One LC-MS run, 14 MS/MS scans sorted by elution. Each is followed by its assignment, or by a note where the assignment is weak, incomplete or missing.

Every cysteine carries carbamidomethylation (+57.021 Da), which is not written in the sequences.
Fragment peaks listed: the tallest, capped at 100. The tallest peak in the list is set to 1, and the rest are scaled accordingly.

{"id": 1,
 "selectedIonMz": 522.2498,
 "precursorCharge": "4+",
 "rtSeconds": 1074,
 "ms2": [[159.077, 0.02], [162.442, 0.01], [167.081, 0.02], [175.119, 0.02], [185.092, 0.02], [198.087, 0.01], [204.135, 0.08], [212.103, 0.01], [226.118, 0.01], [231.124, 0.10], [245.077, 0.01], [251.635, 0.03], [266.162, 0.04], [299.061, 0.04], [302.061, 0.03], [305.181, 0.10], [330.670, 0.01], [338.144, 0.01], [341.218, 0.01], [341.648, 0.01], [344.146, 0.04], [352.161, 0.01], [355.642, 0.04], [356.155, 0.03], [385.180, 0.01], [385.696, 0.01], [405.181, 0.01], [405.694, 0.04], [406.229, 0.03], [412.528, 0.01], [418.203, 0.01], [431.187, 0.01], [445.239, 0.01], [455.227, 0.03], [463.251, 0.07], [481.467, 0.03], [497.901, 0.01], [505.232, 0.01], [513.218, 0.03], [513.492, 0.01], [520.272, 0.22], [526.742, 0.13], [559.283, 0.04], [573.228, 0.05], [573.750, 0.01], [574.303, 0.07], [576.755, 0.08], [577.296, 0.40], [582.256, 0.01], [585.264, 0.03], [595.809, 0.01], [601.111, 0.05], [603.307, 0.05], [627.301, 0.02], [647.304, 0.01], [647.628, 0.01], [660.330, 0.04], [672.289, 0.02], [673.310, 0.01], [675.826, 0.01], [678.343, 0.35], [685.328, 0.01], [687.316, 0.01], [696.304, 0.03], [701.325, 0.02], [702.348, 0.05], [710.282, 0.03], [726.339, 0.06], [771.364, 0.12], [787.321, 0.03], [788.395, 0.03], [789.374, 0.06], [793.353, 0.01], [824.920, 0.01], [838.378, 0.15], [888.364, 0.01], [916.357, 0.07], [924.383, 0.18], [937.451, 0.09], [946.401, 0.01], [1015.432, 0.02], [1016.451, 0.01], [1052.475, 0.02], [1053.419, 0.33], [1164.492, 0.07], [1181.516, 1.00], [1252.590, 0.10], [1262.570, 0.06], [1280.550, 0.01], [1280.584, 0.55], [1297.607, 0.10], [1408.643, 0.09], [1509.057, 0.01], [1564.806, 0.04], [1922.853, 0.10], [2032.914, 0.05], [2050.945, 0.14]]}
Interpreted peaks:
159.077: internal-TG
204.135: y2
245.077: internal-DE
251.635: y6-H2O^2+
266.162: b2
305.181: y3
330.670: y8-H2O^2+
344.146: internal-VDE
352.161: internal-HVD
406.229: y4
445.239: y5-H2O
463.251: y5
520.272: y6
526.742: b9^2+
559.283: y7-H2O
577.296: y7
582.256: b10-H2O^2+
647.304: b19^3+
660.330: y8-H2O
678.343: y8
696.304: b12-NH3^2+
701.325: b6
788.395: y9-H2O
789.374: y9-NH3
838.378: b7
937.451: b8
1052.475: b9
1164.492: b10-NH3
1181.516: b10
1252.590: a11
1262.570: b11-H2O
1280.584: b11
1408.643: b12
1922.853: b19-NH3
Plausible peptides:
- KHGCAFHVDEVQTGGGTTGK: 0.99
PTMs: only the fixed ones; Molecular formula: C87H136N28O30S; Theoretical neutral mass: 2084.9698 Da; Mass error: +0.1 ppm; Residues whose order the peaks leave open: K1-H2, G3-F6

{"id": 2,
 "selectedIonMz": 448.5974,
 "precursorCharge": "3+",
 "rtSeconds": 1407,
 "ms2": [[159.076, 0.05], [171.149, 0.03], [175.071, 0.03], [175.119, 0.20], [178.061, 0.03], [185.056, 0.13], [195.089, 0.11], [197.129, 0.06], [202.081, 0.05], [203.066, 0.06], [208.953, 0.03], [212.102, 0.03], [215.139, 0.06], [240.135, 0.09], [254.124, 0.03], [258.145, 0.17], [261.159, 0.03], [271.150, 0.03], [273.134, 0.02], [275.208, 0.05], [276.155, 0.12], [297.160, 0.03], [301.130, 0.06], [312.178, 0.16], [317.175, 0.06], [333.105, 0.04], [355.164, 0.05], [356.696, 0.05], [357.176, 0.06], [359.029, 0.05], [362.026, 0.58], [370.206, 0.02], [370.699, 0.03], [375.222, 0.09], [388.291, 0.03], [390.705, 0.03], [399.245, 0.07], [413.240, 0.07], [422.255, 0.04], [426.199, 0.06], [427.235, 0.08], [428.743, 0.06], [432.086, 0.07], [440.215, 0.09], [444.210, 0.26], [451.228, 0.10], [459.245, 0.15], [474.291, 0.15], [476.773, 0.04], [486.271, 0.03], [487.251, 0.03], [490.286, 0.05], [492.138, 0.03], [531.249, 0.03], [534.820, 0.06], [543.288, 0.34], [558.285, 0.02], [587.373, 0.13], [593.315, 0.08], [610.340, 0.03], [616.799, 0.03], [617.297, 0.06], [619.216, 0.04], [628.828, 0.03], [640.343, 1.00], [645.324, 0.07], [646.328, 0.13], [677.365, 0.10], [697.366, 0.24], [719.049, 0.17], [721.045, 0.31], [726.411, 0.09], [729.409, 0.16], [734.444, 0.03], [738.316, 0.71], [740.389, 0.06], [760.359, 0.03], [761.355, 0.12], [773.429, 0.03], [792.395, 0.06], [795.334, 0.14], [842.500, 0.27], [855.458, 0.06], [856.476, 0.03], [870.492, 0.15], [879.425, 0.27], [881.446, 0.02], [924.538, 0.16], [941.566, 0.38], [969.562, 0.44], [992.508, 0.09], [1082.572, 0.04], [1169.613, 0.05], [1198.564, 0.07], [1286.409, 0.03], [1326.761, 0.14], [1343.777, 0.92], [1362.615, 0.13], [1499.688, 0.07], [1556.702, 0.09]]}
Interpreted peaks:
254.124: b2-NH3
258.145: y2-H2O
271.150: b2
276.155: y2
297.160: b5-NH3^2+
370.206: b6-H2O^2+
370.699: b6-NH3^2+
375.222: y3
399.245: b3
427.235: b7-NH3^2+
474.291: y4
476.773: b8-NH3^2+
534.820: b9^2+
587.373: y5
593.315: b5-NH3
610.340: b5
734.444: y6
740.389: b6-NH3
842.500: a7
870.492: b7
941.566: a8
969.562: b8
1343.777: p
Plausible peptides:
- NRKPNFLVVEK: 0.99
PTMs: none; Molecular formula: C61H102N18O16; Theoretical neutral mass: 1342.7721 Da; Mass error: -1.3 ppm; Residues whose order the peaks leave open: N1-R2, P4-N5, E10-K11

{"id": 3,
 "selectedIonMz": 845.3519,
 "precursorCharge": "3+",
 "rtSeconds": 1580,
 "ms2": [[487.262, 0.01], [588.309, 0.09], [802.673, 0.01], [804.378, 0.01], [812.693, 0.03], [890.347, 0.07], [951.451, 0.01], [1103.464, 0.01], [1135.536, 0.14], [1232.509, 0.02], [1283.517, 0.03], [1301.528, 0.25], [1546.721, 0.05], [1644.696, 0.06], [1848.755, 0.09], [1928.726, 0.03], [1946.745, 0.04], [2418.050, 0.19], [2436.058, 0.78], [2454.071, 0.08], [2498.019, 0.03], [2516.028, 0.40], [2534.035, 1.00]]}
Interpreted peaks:
487.262: y4
588.309: y5
804.378: y7
812.693: p-H3PO4^3+
890.347: b8
951.451: y8
1103.464: b10
1135.536: y10
1232.509: b11
1301.528: b12-H3PO4
1546.721: y14-H3PO4
1644.696: y14
1848.755: b17-H3PO4
1928.726: b17-H2O
1946.745: b17
2534.035: p
Plausible peptides:
- ERDSGTEDGRES[Phospho]PSFTDTPSQR: 0.90
PTMs: phosphorylation on S12; Molecular formula: C97H153N32O46P; Theoretical neutral mass: 2533.0354 Da; Mass error: -0.6 ppm; Residues whose order the peaks leave open: E1-D8, G9-R10, P13-S14, T16-D17, P19-R22

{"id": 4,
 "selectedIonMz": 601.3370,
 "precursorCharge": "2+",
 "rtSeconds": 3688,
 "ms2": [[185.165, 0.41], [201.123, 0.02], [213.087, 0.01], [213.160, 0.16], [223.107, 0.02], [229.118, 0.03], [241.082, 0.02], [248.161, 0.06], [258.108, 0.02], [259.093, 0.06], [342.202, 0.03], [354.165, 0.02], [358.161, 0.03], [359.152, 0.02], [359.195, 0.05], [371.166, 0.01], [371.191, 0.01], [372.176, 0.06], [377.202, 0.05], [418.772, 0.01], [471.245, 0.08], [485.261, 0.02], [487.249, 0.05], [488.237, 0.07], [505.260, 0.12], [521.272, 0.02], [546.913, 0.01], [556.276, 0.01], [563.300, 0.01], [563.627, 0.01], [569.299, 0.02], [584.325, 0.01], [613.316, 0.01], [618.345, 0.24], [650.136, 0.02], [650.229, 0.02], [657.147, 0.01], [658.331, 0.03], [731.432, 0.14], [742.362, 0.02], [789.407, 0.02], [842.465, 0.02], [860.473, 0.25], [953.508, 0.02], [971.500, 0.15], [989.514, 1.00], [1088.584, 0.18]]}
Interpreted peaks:
185.165: a2
201.123: internal-VE-CO
213.160: b2
229.118: internal-VE
241.082: internal-EE-H2O
248.161: y2
258.108: internal-QE
259.093: internal-EE
342.202: b3
354.165: internal-EEI-H2O
358.161: internal-VEE
359.195: y3-H2O
371.191: internal-IQE
372.176: internal-EEI
377.202: y3
471.245: b4
485.261: internal-EEII
487.249: y4-H2O
488.237: y4-NH3
505.260: y4
584.325: b5
618.345: y5
731.432: y6
842.465: y7-H2O
860.473: y7
971.500: y8-H2O
989.514: y8
1088.584: y9
Plausible peptides:
- IVEEIIQETK: 0.99
PTMs: none; Molecular formula: C53H92N12O19; Theoretical neutral mass: 1200.6602 Da; Mass error: -0.6 ppm; Residues whose order the peaks leave open: T9-K10

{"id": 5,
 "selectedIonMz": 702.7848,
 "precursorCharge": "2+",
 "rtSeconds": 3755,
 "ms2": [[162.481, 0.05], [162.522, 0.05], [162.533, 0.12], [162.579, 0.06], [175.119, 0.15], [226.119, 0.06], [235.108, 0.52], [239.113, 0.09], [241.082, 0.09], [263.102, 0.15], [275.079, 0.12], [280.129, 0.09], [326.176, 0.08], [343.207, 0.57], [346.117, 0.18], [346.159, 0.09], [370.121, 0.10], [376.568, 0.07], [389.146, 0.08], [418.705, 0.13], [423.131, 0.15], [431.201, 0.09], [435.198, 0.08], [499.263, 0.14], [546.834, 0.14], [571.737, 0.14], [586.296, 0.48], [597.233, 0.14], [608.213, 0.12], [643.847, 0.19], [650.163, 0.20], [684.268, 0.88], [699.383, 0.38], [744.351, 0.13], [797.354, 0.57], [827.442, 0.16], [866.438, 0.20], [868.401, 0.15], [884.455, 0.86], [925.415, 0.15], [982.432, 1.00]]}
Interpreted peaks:
175.119: y1
235.108: a2
263.102: b2
275.079: internal-CGG
343.207: y3
346.117: internal-CGGA
423.131: b3
499.263: y5-H3PO4
571.737: y11^2+
586.296: y6-H3PO4
597.233: y5
608.213: b6
684.268: y6
699.383: y7-H3PO4
797.354: y7
827.442: y9-H3PO4
868.401: y8
884.455: y10-H3PO4
925.415: y9
982.432: y10
Plausible peptides:
- DFCGGALSSS[Phospho]PAR: 0.80
- DFCGGALSS[Phospho]SPAR: 0.15
The doubt is over which residue is modified.

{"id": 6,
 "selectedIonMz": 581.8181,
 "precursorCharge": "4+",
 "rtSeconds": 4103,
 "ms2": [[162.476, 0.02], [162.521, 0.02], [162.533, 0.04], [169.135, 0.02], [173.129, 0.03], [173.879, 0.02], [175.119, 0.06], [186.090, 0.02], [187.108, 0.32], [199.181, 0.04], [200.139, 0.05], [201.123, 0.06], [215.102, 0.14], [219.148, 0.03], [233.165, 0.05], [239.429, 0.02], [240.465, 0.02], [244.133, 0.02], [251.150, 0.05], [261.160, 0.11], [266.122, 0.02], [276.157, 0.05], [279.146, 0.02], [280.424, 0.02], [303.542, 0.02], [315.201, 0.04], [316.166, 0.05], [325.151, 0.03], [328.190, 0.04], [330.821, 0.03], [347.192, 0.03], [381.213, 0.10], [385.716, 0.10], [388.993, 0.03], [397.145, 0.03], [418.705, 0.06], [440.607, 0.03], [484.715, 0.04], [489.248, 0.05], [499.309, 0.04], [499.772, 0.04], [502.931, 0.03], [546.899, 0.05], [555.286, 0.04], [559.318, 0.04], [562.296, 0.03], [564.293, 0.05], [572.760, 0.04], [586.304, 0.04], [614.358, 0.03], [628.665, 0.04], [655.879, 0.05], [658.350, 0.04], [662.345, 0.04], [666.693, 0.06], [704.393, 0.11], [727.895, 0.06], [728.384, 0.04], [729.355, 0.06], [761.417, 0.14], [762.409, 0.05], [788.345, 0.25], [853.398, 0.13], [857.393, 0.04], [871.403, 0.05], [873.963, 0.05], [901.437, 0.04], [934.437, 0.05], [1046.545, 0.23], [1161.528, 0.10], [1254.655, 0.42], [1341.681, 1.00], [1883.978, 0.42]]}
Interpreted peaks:
187.108: a2
215.102: b2
276.157: y2
316.166: internal-PFA
328.190: b3
347.192: y3
381.213: y7^2+
397.145: internal-HDSG
559.318: y10^2+
628.665: y17^3+
761.417: y7
873.963: y16^2+
1883.978: y17
Plausible peptides:
- DVIIHDSGKIEVEKPFAVAKE: 0.90
PTMs: none; Molecular formula: C105H170N26O33; Theoretical neutral mass: 2323.2424 Da; Mass error: +0.4 ppm; Residues whose order the peaks leave open: D1-V2, D6-E11, V12-K14, P15-V18, K20-E21

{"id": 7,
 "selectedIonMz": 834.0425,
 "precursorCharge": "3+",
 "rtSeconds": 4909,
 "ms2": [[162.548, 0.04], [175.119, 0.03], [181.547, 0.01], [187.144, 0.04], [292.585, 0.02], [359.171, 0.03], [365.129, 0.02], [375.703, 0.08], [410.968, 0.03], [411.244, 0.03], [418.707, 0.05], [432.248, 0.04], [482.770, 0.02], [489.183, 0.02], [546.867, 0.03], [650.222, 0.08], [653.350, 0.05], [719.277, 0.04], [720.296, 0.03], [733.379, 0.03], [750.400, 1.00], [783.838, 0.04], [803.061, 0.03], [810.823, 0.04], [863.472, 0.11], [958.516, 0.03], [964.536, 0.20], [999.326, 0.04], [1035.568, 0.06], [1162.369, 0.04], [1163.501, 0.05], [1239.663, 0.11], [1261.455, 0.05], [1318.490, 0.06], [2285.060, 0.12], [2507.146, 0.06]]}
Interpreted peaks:
175.119: y1
375.703: y6^2+
411.244: y3
432.248: y7^2+
482.770: y8^2+
653.350: y5
733.379: y6-NH3
750.400: y6
810.823: b14-NH3^2+
863.472: y7
964.536: y8
999.326: b8
1035.568: y9
1163.501: b20^2+
1239.663: y11
1261.455: b10
1318.490: b11
Plausible peptides:
- SEDS[Phospho]EDKQYVGFATLPNQVHR: 0.50
- S[Phospho]EDSEDKQYVGFATLPNQVHR: 0.35
- SEDSEDKQY[Phospho]VGFATLPNQVHR: 0.10
The doubt is over which residue is modified.

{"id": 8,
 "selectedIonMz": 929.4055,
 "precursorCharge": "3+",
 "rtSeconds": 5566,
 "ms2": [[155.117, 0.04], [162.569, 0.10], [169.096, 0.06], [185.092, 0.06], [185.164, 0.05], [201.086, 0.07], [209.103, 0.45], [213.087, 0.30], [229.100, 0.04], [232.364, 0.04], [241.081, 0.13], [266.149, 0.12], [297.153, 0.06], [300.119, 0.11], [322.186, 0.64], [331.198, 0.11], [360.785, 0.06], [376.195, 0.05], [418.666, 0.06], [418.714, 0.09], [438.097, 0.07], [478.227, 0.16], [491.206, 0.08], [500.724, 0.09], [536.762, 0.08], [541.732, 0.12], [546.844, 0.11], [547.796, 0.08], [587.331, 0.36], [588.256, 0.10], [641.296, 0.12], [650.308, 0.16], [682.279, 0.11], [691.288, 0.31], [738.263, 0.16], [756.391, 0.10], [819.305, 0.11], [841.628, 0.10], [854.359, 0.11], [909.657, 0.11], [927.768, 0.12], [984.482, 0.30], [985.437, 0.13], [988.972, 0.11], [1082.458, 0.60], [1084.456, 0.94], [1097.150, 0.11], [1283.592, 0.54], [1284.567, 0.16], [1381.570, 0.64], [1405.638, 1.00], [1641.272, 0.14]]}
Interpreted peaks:
169.096: internal-PA
185.092: internal-SP
209.103: b2
213.087: internal-PD
229.100: internal-PM
266.149: internal-PPA
300.119: internal-PDS
322.186: b3
331.198: y3
478.227: internal-PPAPD
541.732: y9^2+
587.331: b6
682.279: y12-H2O^2+
691.288: y12^2+
738.263: y6-NH3
756.391: y7-H3PO4
854.359: y7
984.482: y9-H3PO4
1082.458: y9
1283.592: y12-H3PO4
1381.570: y12
1405.638: b13
Plausible peptides:
- AHLPPAPDFNTEDPDSPMVQES[Phospho]PSK: 0.90
PTMs: phosphorylation on S22; Molecular formula: C117H177N30O45PS; Theoretical neutral mass: 2785.1942 Da; Mass error: +0.2 ppm; Residues whose order the peaks leave open: A1-H2, P4-A6, P7-D13, P14-S16, P17-M18, V19-S22, P23-K25

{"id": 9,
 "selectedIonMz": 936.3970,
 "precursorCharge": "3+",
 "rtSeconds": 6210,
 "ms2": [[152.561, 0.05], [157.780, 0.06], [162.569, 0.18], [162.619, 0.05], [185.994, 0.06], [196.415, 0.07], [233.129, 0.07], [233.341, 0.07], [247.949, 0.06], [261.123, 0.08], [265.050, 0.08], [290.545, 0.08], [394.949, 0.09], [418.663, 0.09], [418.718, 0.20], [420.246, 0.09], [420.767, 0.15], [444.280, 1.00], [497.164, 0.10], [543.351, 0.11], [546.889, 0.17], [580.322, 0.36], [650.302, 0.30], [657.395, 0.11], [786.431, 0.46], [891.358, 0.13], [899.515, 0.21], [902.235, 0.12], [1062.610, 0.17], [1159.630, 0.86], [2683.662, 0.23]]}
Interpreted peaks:
233.129: internal-PY-CO
261.123: internal-PY
444.280: y4
543.351: y5
580.322: y10^2+
657.395: y6
786.431: y7
899.515: y8
1159.630: y10
Plausible peptides:
- KQGS[Phospho]IDSDMEDSDCPYIENVPSIK: 0.35
- KQGSIDS[Phospho]DMEDSDCPYIENVPSIK: 0.30
- KQGSIDSDMEDS[Phospho]DCPYIENVPSIK: 0.25
The doubt is over which residue is modified.

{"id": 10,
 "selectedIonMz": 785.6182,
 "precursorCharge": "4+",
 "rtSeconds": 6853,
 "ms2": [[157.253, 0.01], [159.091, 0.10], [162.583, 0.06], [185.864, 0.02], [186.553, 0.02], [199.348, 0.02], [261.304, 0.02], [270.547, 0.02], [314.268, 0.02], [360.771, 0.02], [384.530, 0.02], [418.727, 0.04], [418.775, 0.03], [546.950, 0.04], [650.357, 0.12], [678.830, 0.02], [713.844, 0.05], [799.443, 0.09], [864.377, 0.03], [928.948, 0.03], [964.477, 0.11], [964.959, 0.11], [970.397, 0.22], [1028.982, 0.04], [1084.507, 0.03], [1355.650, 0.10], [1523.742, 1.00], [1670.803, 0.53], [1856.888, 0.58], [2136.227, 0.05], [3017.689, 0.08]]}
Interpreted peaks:
159.091: W immonium
713.844: y13^2+
799.443: y6
928.948: y16^2+
964.477: y17^2+
970.397: b10
1028.982: y18^2+
1355.650: y12
1523.742: y14
1670.803: y15
1856.888: y16
Plausible peptides:
- RAS[Phospho]VSSSSAGLEAWFPAPGSAEDEPELRR: 0.20
- RASVS[Phospho]SSSAGLEAWFPAPGSAEDEPELRR: 0.20
- RASVSS[Phospho]SSAGLEAWFPAPGSAEDEPELRR: 0.15
- RASVSSS[Phospho]SAGLEAWFPAPGSAEDEPELRR: 0.15
- other: 0.30
The doubt is over which residue is modified.

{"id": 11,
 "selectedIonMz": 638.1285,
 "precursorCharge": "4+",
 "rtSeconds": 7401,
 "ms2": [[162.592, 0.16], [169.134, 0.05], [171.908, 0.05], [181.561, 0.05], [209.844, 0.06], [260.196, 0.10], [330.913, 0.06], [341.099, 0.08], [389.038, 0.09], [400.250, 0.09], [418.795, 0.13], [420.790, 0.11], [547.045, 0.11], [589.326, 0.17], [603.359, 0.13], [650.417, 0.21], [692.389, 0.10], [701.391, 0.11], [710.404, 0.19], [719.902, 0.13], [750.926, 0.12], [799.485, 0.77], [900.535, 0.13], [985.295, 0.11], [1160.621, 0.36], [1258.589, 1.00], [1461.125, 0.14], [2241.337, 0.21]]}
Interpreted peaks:
260.196: y2
400.250: y7^2+
603.359: y5
710.404: b13-H2O^2+
799.485: y7
900.535: y8
Plausible peptides:
- EPIKRPLSQSLSTVITPVLTELK: 0.60
- other: 0.40

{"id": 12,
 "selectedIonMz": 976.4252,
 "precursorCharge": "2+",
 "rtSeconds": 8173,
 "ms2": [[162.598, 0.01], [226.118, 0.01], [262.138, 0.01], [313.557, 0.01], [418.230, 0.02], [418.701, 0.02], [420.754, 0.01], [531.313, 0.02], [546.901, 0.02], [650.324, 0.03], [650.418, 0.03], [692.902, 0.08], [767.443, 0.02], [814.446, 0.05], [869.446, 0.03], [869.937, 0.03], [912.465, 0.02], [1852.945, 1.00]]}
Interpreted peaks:
262.138: y2
418.230: y4
531.313: y5
767.443: y7
Plausible peptides:
- S[Phospho]LSTSGES[Phospho]LYHVLGVDK: 0.20
- S[Phospho]LSTS[Phospho]GESLYHVLGVDK: 0.10
- S[Phospho]LS[Phospho]TSGESLYHVLGVDK: 0.10
- SLS[Phospho]TSGES[Phospho]LYHVLGVDK: 0.10
- other: 0.50
The doubt is over which residue is modified.

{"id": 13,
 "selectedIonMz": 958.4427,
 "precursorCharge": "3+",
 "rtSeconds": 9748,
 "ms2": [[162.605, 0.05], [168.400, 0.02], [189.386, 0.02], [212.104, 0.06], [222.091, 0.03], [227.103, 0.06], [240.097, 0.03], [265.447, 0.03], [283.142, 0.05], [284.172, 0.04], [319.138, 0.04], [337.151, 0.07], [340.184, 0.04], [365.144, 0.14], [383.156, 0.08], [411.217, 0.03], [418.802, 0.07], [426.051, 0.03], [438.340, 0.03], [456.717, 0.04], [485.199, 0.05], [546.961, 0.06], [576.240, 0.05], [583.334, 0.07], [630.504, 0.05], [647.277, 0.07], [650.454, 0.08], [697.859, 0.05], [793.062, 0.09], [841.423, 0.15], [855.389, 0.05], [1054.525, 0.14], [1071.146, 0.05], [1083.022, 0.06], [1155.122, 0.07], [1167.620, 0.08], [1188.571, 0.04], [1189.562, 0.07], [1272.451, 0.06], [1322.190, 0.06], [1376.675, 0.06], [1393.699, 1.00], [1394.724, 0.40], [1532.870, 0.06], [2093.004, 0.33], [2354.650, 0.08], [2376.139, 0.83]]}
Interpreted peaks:
212.104: b2-H3PO4
227.103: internal-PE
284.172: y2
340.184: internal-PEI
485.199: internal-PNASD
583.334: y4
841.423: y6
1054.525: y8
1083.022: y18^2+
1167.620: y9
1188.571: y20^2+
1376.675: y11-NH3
1393.699: y11
2376.139: y20
Plausible peptides:
- QT[Phospho]STPNASDLEQQPEINVEEWLHK: 0.40
- QTST[Phospho]PNASDLEQQPEINVEEWLHK: 0.30
- QTS[Phospho]TPNASDLEQQPEINVEEWLHK: 0.15
The doubt is over which residue is modified.

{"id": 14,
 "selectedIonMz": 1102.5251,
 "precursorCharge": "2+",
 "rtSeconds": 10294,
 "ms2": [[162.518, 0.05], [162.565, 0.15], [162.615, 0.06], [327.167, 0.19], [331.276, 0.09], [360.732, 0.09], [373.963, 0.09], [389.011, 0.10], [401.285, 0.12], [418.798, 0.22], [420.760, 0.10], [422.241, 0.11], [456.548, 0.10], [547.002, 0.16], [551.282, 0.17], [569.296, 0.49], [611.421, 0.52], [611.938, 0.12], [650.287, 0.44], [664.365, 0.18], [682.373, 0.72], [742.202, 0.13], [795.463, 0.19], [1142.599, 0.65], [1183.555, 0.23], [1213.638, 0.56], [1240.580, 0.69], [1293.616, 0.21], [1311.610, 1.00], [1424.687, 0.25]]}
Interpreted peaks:
327.167: b4-H3PO4
401.285: y3
569.296: b6-H3PO4
611.421: y5
682.373: b7-H3PO4
795.463: b8-H3PO4
1142.599: y11-H3PO4
1183.555: y10
1213.638: y12-H3PO4
1240.580: y11
1293.616: y12-H2O
1311.610: y12
1424.687: y13
Plausible peptides:
- S[Phospho]GSILELIAGGSTCS[Phospho]PLLLR: 0.55
- SGS[Phospho]ILELIAGGSTCS[Phospho]PLLLR: 0.20
- S[Phospho]GSILELIAGGST[Phospho]CSPLLLR: 0.05
- other: 0.20
The doubt is over which residue is modified.

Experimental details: Material from Carassius carassius was analysed. Brain tissue lysed, acetone-precipitated, reduced, alkylated and trypsin-digested; phosphopeptides enriched on TiO2; nano-LC C18 50 cm, 180 min gradient; Q Exactive data-dependent top-10 HCD, label-free quantitation. The sample: material: brain; extract: phosphopeptides (TiO2 enrichment). Digested with trypsin. These spectra were measured on Q Exactive.